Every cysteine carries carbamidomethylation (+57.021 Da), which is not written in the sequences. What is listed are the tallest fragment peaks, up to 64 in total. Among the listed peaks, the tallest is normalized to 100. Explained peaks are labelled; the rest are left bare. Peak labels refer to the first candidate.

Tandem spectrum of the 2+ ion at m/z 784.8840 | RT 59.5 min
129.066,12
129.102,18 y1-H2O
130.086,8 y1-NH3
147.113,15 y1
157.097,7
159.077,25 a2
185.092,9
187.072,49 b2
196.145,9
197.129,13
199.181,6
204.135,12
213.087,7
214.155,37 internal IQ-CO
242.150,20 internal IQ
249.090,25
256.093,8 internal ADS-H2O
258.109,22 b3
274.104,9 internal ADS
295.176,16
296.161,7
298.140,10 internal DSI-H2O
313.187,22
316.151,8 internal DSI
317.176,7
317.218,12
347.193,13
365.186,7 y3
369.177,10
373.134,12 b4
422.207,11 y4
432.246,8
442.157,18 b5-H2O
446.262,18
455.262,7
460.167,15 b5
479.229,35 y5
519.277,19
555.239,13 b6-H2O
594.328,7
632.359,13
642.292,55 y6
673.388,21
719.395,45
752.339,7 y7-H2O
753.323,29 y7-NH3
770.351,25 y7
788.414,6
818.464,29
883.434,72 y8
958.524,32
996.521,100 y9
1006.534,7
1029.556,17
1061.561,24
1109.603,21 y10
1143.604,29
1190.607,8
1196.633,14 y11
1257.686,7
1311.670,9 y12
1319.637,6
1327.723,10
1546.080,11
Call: DAADSIIIQYGGSMK
Confidence in the match: 99%
Monoisotopic mass: 1567.7552 Da | Precursor mass error: -1.1 ppm | Share of listed intensity explained: 57%
Likely also present: M[+15.9949]TEEGWVSLSDLGK/2 at m/z 784.37, with 204.135 is y2, 249.090 is b2, 317.218 is y3, 432.246 is y4, 519.277 is y5, 632.359 is y6, 719.395 is y7, 818.464 is y8, 1061.561 is y10, 1190.607 is y11

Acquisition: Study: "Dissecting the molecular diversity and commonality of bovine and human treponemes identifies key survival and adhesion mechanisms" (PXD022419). Experimental condition: organism: Treponema phagedenis; material: cell pellet. Enzymatic digestion was performed using trypsin. MS instrument: Q Exactive.